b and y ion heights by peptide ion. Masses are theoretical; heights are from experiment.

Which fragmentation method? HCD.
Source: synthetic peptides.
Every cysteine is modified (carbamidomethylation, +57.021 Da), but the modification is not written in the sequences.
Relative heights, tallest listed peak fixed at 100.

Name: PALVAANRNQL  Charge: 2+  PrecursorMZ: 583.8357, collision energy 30
169.097 / 72 = b2
260.160 / 1 = y2
282.181 / 76 = b3
381.250 / 22 = b4
452.287 / 8 = b5
454.259 / 2 = b9²⁺
518.288 / 10 = b10²⁺
523.324 / 4 = b6
530.305 / 3 = y4
644.347 / 16 = y5
715.385 / 36 = y6
786.422 / 100 = y7
793.468 / 2 = b8
885.490 / 54 = y8
907.511 / 3 = b9
998.574 / 39 = y9
1069.611 / 18 = y10

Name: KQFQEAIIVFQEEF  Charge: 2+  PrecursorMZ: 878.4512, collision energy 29
166.086 / 47 = y1
257.161 / 2 = b2
295.129 / 12 = y2
404.229 / 5 = b3
423.229 / 9 = b7²⁺
424.171 / 20 = y3
479.771 / 23 = b8²⁺
529.306 / 25 = b9²⁺
532.288 / 6 = b4
552.230 / 18 = y4
602.840 / 10 = b10²⁺
661.330 / 11 = b5
666.869 / 3 = b11²⁺
699.298 / 25 = y5
731.390 / 15 = b12²⁺
732.367 / 27 = b6
798.367 / 8 = y6
845.452 / 72 = b7
911.451 / 5 = y7
958.536 / 91 = b8
1057.604 / 100 = b9
1204.672 / 29 = b10
1332.731 / 12 = b11
1461.774 / 3 = b12

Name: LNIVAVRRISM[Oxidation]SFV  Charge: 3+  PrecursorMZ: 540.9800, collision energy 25
118.086 / 7 = y1
228.134 / 37 = b2
341.218 / 5 = b3
555.808 / 3 = y9²⁺
591.327 / 38 = y10²⁺
635.377 / 1 = b11²⁺
640.861 / 57 = y11²⁺
678.893 / 3 = b12²⁺
697.403 / 100 = y12²⁺
752.427 / 8 = b13²⁺
754.424 / 63 = y13²⁺

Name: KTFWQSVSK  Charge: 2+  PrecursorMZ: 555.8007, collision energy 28
147.113 / 18 = y1
230.150 / 11 = b2
234.145 / 32 = y2
333.213 / 4 = y3
377.218 / 3 = b3
389.698 / 1 = b6²⁺
420.245 / 15 = y4
441.229 / 3 = y7²⁺
482.748 / 2 = b8²⁺
548.304 / 17 = y5
563.298 / 4 = b4
691.356 / 3 = b5
734.383 / 35 = y6
778.388 / 6 = b6
877.457 / 14 = b7
881.452 / 70 = y7
964.489 / 26 = b8
982.499 / 100 = y8

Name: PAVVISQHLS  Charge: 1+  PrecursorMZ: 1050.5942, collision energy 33
169.097 / 34 = b2
268.166 / 100 = b3
356.193 / 41 = y3
367.234 / 93 = b4
480.318 / 26 = b5
484.251 / 6 = y4
567.350 / 15 = b6
571.283 / 23 = y5
684.367 / 12 = y6
695.409 / 15 = b7
783.436 / 8 = y7
832.468 / 39 = b8
945.552 / 13 = b9

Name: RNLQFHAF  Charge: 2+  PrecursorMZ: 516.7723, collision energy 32
166.086 / 20 = y1
237.123 / 10 = y2
256.651 / 4 = b4²⁺
271.151 / 2 = b2
374.182 / 10 = y3
384.235 / 3 = b3
398.714 / 89 = b6²⁺
434.233 / 33 = b7²⁺
512.294 / 28 = b4
521.251 / 1 = y4
659.362 / 100 = b5
796.421 / 19 = b6
867.458 / 2 = b7

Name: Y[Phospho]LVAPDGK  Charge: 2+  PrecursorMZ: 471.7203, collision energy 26
147.113 / 3 = y1
204.134 / 14 = y2
293.663 / 1 = y6²⁺
319.161 / 4 = y3
350.205 / 2 = y7²⁺
357.121 / 59 = b2
416.214 / 71 = y4
456.189 / 31 = b3
487.251 / 100 = y5
527.227 / 5 = b4
586.320 / 72 = y6
699.404 / 6 = y7

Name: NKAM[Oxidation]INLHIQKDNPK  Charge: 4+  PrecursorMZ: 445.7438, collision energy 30
147.113 / 32 = y1
231.112 / 13 = b4²⁺
244.166 / 33 = y2
314.182 / 53 = b3
327.182 / 7 = y8³⁺
358.208 / 22 = y3
364.877 / 7 = y9³⁺
365.198 / 4 = y6²⁺
421.740 / 20 = y7²⁺
461.218 / 33 = b4
473.235 / 18 = y4
490.270 / 61 = y8²⁺
513.277 / 7 = y13³⁺
546.812 / 43 = y9²⁺
555.975 / 28 = y14³⁺
590.319 / 13 = b10²⁺
601.330 / 18 = y5
603.833 / 100 = y10²⁺
660.375 / 95 = y11²⁺
729.389 / 37 = y6
733.893 / 16 = y12²⁺
769.411 / 11 = y13²⁺
842.473 / 27 = y7
979.532 / 15 = y8

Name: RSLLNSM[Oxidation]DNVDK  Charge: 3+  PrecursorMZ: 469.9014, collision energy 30
147.113 / 43 = y1
235.658 / 4 = b4²⁺
244.140 / 7 = b2
262.140 / 36 = y2
292.679 / 3 = b5²⁺
336.195 / 4 = b6²⁺
357.224 / 100 = b3
361.208 / 13 = y3
369.160 / 5 = y6²⁺
412.676 / 11 = y7²⁺
470.309 / 69 = b4
475.251 / 19 = y4
584.352 / 71 = b5
590.278 / 64 = y5
671.383 / 15 = b6
737.313 / 16 = y6
824.345 / 19 = y7
938.388 / 8 = y8
1047.489 / 1 = b9